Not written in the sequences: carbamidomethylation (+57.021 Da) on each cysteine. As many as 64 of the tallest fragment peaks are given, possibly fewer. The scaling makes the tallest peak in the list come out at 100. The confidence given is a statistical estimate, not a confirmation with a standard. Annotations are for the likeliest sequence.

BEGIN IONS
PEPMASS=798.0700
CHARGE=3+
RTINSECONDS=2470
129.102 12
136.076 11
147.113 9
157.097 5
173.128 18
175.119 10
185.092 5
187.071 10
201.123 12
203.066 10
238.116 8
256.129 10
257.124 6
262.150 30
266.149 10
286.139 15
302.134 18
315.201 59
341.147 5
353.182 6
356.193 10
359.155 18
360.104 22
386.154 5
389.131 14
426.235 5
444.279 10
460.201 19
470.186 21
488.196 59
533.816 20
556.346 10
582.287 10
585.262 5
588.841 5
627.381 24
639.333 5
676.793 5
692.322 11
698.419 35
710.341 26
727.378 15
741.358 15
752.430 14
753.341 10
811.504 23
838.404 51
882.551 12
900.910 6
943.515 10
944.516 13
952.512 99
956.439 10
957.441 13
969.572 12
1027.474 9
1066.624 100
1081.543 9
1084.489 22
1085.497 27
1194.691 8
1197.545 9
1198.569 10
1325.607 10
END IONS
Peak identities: 147.11: y1 | 315.20: y3 | 556.35: y5 | 627.38: y6 | 698.42: y7 | 811.50: y8 | 882.55: y9 | 969.57: y10 | 1066.62: y11 | 533.82: y11 2+ | 1194.69: y12 | 952.51: y20 2+ | 203.07: b2 | 302.13: b3 | 359.16: b4 | 488.20: b5 | 753.34: b8 | 1197.55: b13 | 1325.61: b14 | 129.10: y1-H2O | 201.12: y2-NH3 | 426.24: y4-NH3 | 588.84: y12-H2O 2+ | 943.52: y20-H2O 2+ | 341.15: b4-H2O | 470.19: b5-H2O | 460.20: a5 | 157.10: VG internal | 185.09: PS internal | 187.07: GE internal | 256.13: PAS internal | 257.12: QQ internal | 266.15: PPA internal | 286.14: VGE internal | 353.18: PPAS internal
Putative IDs:
  SDVGEPPASTGAQQPSALAALQPAK picked at isotope +1	85%
  another sequence or form	15%
PTMs: none
Chemical formula: C102H167N29O37
Calculated mass: 2390.2078 Da
Backbone bonds with an ion: 15 of 24
Protein: Serine/arginine repetitive matrix protein 2 (SRRM2, Q9UQ35)
Location: 2504-2528
Taxon: Homo sapiens
Residues the ladder does not order: S1-D2, P6-A8, S9-Q13, L21-Q22, P23-A24

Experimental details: The sample was prepared from Homo sapiens. The experiment used HCD for fragmentation.